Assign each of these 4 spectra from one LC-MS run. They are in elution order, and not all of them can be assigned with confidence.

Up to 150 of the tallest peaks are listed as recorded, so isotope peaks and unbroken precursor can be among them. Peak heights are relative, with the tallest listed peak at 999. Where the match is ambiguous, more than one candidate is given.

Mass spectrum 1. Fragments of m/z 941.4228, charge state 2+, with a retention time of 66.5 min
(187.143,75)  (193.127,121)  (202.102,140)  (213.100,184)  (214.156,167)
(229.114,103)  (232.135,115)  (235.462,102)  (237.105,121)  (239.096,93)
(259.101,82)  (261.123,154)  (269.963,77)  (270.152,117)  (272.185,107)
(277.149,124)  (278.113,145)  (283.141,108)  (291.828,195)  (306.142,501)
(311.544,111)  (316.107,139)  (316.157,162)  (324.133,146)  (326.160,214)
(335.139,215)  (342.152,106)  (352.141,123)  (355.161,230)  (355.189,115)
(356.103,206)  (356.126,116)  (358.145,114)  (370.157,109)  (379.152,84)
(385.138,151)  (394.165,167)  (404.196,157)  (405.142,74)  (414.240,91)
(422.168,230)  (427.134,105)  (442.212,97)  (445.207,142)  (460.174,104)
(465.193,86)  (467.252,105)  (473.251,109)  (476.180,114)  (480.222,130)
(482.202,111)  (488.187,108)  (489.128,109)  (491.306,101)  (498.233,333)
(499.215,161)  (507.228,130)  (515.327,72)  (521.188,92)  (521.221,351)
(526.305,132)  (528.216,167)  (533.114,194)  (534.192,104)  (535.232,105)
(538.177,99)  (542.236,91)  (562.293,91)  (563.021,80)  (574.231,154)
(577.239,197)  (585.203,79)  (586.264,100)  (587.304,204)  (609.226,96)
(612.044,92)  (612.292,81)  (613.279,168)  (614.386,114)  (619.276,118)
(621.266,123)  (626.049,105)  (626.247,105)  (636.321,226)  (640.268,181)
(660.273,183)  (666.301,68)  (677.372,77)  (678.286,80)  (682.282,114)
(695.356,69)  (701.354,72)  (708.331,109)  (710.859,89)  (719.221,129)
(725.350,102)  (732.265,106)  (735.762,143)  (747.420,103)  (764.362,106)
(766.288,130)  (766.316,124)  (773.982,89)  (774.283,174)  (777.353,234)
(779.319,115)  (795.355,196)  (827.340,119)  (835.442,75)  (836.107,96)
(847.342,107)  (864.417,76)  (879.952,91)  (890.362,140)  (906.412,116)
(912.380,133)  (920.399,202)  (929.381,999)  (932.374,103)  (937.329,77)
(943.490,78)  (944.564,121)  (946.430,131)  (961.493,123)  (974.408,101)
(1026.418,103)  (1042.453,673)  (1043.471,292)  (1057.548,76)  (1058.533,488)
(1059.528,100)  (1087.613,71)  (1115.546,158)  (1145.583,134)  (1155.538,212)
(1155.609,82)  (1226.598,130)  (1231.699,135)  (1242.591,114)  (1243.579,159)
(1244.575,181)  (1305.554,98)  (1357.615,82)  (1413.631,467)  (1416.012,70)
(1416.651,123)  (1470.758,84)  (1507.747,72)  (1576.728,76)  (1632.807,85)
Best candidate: SAFYGNSIIYNMSSDGR, probability 90%
Precursor mass error: -2.8 ppm
Annotation:
929.38 y(8)
1042.45 y(9)
306.14 b(3)
1413.63 y(13)
1155.54 y(10)
640.27 b(6)
613.28 y(11)-NH3²⁺
766.32 y(7)
482.20 internal-FYGN
465.19 y(8)²⁺
259.10 internal-GNS

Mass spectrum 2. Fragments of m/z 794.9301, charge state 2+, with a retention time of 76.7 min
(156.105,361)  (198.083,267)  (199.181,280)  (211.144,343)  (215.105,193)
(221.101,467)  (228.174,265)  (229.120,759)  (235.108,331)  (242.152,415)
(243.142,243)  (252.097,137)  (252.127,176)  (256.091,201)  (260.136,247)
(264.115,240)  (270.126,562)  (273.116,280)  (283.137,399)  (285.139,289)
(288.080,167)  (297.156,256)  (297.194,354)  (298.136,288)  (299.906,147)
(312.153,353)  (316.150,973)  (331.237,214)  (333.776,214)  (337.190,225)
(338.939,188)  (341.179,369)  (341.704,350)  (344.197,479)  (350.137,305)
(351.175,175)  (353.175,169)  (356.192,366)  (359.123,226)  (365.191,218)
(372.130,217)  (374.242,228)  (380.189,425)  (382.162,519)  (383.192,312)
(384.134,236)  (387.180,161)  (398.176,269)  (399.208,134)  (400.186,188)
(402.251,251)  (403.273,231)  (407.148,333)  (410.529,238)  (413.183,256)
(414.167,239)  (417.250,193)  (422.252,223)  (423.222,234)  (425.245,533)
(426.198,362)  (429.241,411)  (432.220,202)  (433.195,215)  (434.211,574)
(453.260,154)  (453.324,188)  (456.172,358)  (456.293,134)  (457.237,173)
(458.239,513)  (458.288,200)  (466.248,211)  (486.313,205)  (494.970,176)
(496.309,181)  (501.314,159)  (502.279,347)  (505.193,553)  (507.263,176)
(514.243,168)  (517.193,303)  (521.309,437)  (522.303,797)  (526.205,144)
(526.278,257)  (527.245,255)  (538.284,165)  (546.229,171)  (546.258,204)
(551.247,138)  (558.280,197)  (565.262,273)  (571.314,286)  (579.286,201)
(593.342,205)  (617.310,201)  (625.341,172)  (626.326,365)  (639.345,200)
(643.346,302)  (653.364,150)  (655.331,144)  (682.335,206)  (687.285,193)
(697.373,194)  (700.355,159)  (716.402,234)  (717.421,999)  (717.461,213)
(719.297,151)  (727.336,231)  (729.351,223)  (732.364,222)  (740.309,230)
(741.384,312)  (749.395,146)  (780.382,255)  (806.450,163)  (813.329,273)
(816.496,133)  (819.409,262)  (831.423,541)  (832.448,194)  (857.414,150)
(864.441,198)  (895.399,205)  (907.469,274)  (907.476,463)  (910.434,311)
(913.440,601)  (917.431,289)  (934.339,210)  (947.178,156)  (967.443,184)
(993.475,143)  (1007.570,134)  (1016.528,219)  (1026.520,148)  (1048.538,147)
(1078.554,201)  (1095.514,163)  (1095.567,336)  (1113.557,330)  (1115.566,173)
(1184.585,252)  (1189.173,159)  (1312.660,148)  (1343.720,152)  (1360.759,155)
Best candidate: VESIIQSDPVFNLK, probability 90%
Precursor mass error: -3.3 ppm
Annotation:
717.42 y(6)
316.15 b(3)
229.12 b(2)
521.31 y(4)
429.24 b(4)
298.14 b(3)-H2O
374.24 y(3)
832.45 y(7)
1360.76 y(12)
1343.72 y(12)-NH3
653.36 b(6)-NH3
1312.66 b(12)-NH3

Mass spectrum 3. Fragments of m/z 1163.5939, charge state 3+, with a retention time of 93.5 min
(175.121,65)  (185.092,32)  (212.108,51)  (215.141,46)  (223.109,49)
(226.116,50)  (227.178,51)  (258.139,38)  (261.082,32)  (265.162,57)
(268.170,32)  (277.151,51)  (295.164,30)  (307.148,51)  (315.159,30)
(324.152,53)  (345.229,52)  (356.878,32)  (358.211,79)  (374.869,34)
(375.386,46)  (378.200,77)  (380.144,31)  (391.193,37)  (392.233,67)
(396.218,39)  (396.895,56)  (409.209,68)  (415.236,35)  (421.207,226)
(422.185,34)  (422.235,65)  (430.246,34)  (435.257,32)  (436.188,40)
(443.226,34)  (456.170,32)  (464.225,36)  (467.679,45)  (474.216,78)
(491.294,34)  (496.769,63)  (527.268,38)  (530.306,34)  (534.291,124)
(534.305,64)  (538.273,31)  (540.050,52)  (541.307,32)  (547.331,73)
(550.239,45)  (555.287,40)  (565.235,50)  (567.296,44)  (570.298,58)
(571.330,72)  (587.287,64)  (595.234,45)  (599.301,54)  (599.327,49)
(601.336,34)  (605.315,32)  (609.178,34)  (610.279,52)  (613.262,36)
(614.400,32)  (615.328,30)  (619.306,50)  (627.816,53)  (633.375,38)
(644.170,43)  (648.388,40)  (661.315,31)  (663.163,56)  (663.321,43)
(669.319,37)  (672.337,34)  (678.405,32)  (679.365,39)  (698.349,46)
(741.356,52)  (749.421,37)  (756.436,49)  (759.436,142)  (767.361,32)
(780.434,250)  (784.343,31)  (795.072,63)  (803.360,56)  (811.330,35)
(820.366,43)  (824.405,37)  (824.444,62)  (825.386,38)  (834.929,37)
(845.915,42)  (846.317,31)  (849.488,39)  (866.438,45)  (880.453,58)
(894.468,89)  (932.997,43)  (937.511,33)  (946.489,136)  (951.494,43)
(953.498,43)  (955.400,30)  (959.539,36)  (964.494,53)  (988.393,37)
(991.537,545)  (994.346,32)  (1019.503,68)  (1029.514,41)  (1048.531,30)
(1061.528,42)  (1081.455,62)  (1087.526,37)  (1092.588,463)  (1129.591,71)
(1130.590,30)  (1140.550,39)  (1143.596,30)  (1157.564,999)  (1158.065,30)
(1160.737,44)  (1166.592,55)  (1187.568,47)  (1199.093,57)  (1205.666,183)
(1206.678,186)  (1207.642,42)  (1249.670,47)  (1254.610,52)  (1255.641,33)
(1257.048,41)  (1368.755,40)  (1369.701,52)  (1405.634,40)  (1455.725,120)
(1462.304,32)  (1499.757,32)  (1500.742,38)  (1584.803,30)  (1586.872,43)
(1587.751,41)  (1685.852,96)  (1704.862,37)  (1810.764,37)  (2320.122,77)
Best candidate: INSQRPFNAEPPPELLTESYITPNPIFFTR, probability 90%
Precursor mass error: -5.1 ppm
Annotation:
1157.56 b(10)
991.54 y(8)
1092.59 y(9)
780.43 y(6)
421.21 internal-EPPP
1206.68 y(10) iso1
1205.67 y(10)
534.29 internal-PPPEL
1685.85 y(14)
894.47 y(7)
358.21 internal-PIF
378.20 internal-YIT
571.33 a(5)
175.12 y(1)
422.24 b(7)²⁺
570.30 y(4)
1199.09 b(21)²⁺
1166.59 y(20)²⁺
324.15 internal-EPP
627.82 b(11)²⁺
1254.61 b(11)
619.31 b(11)-NH3²⁺
599.33 b(5)
845.92 b(15)²⁺
1368.76 y(11)
679.37 b(6)-NH3
1140.55 b(10)-NH3
834.93 y(14)-NH3²⁺
443.23 b(4)
380.14 internal-ESY
538.27 y(9)-NH3²⁺
1584.80 y(13)

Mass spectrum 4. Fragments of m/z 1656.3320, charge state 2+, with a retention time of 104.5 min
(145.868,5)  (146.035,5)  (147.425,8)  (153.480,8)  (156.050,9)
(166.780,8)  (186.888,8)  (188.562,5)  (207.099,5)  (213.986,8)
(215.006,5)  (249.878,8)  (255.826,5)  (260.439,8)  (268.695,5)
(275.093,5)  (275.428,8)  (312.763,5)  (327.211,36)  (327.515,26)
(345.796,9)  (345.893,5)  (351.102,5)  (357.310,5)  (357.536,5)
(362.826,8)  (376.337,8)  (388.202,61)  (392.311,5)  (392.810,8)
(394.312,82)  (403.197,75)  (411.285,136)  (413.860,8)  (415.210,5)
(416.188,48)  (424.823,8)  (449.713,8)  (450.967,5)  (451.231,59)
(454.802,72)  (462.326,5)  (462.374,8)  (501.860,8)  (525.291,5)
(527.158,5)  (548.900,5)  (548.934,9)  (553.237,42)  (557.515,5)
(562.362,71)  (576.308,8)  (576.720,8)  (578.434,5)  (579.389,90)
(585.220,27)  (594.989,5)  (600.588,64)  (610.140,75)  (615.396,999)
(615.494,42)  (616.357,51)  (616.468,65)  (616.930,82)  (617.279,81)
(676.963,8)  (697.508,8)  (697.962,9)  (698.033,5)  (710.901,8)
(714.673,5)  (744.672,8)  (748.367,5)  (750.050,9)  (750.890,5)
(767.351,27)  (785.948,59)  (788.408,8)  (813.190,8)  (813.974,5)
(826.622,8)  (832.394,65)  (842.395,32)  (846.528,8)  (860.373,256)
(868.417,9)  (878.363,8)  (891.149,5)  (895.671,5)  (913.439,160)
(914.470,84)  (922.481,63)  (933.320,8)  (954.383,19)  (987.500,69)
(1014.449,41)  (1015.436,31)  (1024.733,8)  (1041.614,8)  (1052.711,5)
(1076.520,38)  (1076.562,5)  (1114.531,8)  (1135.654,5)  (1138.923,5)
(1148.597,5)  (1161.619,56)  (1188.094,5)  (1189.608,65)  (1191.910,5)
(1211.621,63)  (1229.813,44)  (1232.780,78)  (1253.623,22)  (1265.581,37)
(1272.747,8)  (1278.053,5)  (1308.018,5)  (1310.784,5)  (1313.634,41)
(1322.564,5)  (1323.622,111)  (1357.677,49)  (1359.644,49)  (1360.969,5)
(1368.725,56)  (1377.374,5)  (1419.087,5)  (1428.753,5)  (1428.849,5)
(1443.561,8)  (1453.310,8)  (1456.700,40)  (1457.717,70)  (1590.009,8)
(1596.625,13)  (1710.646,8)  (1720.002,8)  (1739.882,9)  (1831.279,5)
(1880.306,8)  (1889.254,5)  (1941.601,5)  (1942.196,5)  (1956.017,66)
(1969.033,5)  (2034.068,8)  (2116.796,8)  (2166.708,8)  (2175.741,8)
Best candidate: AAMAAAQSGTPGPVFVELPLDVLYPYFMVEK, probability 60%
Annotation:
913.44 y(7)
1189.61 y(9)
388.20 a(5)
1357.68 b(15)
416.19 b(5)
1014.45 b(12)
1456.70 b(16)
1076.52 y(8)
842.40 b(10)-H2O

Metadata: Source species: Rattus norvegicus. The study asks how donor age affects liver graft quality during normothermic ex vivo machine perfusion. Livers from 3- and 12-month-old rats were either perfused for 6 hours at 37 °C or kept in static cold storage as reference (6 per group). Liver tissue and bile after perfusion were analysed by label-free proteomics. The sample: strain: Sprague-Dawley; material: liver tissue. The protease here was trypsin. Data acquired on impact II.